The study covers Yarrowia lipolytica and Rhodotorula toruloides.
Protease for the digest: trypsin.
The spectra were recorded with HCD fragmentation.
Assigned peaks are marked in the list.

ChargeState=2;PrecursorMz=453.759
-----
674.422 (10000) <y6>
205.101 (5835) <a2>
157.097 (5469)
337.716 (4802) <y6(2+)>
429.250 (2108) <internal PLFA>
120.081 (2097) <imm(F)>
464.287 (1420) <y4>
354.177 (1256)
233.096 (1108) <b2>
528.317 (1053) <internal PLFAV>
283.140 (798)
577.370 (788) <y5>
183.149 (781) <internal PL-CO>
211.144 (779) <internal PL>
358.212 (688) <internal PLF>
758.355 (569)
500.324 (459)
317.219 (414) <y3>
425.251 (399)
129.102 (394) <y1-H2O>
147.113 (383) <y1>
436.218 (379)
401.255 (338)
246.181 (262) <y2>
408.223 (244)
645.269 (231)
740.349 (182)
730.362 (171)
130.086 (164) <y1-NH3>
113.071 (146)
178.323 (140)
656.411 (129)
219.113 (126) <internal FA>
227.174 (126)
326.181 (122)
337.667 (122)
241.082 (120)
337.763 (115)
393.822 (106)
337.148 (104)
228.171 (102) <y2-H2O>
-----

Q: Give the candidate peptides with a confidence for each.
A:
#1 TMPLFAVK (99%)

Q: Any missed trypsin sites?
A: No missed sites.

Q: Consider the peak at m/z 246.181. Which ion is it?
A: m/z 246.181 is identified as y2, representing the last 2 residues (VK), charge 1+.